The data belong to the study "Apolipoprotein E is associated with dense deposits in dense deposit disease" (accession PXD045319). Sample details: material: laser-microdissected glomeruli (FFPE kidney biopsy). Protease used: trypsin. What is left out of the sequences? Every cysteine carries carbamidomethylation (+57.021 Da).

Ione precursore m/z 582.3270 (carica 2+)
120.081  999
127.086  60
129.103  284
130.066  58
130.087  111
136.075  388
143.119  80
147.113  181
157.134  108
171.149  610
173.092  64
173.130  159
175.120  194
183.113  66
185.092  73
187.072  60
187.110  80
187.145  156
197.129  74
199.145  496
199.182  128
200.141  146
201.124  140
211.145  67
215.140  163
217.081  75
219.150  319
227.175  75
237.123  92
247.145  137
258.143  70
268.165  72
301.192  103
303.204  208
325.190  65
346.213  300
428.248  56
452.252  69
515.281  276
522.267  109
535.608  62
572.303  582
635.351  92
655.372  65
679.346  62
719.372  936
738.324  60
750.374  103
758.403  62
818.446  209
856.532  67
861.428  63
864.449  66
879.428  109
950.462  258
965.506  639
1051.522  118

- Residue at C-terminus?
  K, that is, lysine.

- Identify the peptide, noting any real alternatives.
    VVFVFGPDK[+27.9949]K - strong, 90%

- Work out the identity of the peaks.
  Imm-F (120.081); y1-H2O (129.103); y1-NH3 (130.087); y1 (147.113); a2 (171.149); b2 (199.145); internal VF-CO (219.150); internal VF (247.145); y2 (303.204); b3 (346.213); y4 (515.281); y5 (572.303); y6 (719.372); y7 (818.446); y8 (965.506)

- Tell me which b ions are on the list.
  b2 and b3.

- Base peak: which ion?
  Ion: Imm-F. m/z: 120.081. Corresponds to the immonium ion of phenylalanine.

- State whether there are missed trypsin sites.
  No.